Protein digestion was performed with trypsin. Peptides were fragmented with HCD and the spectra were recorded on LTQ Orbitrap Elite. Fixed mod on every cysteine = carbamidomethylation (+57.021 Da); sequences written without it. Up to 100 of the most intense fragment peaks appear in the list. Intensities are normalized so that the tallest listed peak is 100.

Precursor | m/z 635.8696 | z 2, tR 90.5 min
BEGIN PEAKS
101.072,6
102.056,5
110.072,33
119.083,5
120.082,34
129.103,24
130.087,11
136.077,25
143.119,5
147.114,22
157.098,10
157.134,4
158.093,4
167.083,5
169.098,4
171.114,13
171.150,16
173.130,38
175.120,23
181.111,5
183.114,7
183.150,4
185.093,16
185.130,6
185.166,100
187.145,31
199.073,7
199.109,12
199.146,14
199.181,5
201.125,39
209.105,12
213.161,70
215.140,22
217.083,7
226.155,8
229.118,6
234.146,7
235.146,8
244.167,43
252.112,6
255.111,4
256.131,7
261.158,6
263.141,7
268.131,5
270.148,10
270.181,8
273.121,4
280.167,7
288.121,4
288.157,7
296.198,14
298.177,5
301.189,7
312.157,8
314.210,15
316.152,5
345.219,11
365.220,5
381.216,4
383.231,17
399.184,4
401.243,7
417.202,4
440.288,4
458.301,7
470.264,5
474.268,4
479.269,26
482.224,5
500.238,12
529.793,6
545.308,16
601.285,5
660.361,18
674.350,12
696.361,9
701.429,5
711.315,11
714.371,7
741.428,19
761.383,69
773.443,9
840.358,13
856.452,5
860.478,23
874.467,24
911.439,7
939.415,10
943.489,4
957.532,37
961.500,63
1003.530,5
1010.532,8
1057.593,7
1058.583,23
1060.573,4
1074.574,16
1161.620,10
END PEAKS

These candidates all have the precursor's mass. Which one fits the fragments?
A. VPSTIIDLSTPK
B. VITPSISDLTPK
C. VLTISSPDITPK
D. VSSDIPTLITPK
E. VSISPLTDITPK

Pick B, VITPSISDLTPK. b and y ions with a match: 5 for A, 13 for B, 10 for C, 4 for D and 4 for E.

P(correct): 99%
Ions assigned:
mz,ion
129.103,y1-H2O
130.087,y1-NH3
147.114,y1
185.166,a2
213.161,b2
226.155,y2-H2O
244.167,y2
270.148,int. SIS-H2O
280.167,int. PSI-H2O
288.157,int. SIS
296.198,b3-H2O
298.177,int. PSI
314.210,b3
316.152,int. ISD
345.219,y3
417.202,int. SDLT
440.288,y4-H2O
458.301,y4
470.264,y9-H2O^2+
479.269,y9^2+
500.238,int. PSISD
529.793,y10^2+
660.361,y6
773.443,y7
860.478,y8
957.532,y9
1058.583,y10